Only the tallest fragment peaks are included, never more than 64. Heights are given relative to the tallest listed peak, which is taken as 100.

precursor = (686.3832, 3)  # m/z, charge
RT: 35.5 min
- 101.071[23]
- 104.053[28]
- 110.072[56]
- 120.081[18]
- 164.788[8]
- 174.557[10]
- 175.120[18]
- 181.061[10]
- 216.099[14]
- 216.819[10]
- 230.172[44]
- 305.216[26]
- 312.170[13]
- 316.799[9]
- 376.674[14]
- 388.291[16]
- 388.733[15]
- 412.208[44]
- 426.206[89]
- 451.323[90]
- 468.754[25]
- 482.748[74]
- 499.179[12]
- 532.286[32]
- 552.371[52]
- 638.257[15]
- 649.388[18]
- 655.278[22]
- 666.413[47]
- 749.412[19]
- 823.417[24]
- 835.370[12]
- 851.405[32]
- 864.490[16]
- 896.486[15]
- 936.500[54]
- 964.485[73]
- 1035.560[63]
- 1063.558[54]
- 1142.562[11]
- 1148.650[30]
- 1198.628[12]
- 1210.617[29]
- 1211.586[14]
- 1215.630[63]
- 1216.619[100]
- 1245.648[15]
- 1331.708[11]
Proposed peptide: [Acetyl]-MMGHRPVLVLSQNTK[TMTpro]
Estimated probability: 99%
Molecular formula: C83[13C]7H154N24[15N]2O24S2
Calculated mass: 2056.1246 Da
Precursor mass error: +1.5 ppm
Matched intensity: 62%
Bonds covered: 9 of 14
Observed mass: 2056.128 Da
Assigned peaks:
451.32 → y1
552.37 → y2
666.41 → y3
499.18 → b4
655.28 → b5
376.67 → b6^2
851.41 → b7
426.21 → b7^2
964.49 → b8
482.75 → b8^2
1063.56 → b9
532.29 → b9^2
649.39 → y3-NH3
388.73 → y4-H2O^2
864.49 → y5-NH3
638.26 → b5-NH3
1245.65 → b11-H2O
936.50 → a8
1035.56 → a9
216.10 → internal-SQ
101.07 → imm Q
104.05 → imm M
110.07 → imm H
305.22 → cleaved tag

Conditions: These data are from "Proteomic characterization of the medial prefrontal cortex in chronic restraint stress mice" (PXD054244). The material is from Mus musculus. Sample conditions: material: medial prefrontal cortex. The peptides come from proteins digested with trypsin. These spectra were measured on Orbitrap Fusion Lumos.